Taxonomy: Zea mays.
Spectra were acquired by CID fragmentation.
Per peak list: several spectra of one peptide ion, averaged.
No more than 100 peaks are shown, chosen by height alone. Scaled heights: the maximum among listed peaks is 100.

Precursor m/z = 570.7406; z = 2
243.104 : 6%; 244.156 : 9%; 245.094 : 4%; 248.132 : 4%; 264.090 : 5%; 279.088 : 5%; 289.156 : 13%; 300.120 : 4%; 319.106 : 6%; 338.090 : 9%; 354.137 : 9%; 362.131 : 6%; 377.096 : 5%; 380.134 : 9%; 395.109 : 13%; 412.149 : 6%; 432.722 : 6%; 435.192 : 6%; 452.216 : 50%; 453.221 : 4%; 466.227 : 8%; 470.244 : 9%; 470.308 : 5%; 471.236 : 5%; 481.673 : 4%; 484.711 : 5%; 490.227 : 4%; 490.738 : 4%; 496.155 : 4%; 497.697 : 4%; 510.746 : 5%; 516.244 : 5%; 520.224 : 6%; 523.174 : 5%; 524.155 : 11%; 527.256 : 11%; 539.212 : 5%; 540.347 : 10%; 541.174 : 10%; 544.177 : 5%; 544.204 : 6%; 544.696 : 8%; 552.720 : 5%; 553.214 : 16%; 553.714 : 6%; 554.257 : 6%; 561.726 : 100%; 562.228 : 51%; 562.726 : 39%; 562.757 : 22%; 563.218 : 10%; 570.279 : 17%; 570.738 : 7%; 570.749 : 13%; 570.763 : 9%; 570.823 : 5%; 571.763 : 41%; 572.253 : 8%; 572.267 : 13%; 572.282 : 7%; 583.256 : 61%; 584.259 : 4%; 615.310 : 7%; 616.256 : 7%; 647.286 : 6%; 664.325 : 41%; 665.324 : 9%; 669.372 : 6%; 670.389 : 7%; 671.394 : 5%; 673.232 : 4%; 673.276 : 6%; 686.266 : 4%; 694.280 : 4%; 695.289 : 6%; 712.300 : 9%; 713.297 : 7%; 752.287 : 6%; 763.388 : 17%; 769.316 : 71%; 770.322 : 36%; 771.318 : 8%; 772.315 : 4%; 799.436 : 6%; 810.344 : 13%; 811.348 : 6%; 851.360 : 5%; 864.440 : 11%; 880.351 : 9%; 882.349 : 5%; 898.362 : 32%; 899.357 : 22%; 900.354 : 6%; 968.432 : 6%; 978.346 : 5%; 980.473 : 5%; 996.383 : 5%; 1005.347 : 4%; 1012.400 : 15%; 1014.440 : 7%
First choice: QNEGEMYNR, 0.99
Modified residues: none; Monoisotopic mass: 1139.4666 Da; Matched intensity: 51%; Cleavages seen: 7 of 8; Order not fixed by the main ion series: N8-R9
Ion assignments: b2 = 243.104; y2 = 289.156; b3-H2O = 354.137; b4-NH3 = 412.149; y3-NH3 = 435.192; y3 = 452.216; y3 M+1 = 453.221; y8-H2O(2+) = 497.697; b5-NH3 = 541.174; p-H2O(2+) = 561.726; p-H2O(2+) M+1 = 562.228; p-H2O(2+) M+2 = 562.726; p-H2O(2+) M+3 = 563.218; p(2+) = 570.738; y4 = 583.256; y4 M+1 = 584.259; y5-H2O = 694.280; y5 = 712.300; y5 M+1 = 713.297; y6-NH3 = 752.287; y6 = 769.316; y6 M+1 = 770.322; y6 M+2 = 771.318; y6 M+3 = 772.315; y7-H2O = 880.351; y7 = 898.362; y7 M+1 = 899.357; y7 M+2 = 900.354; y8 = 1012.400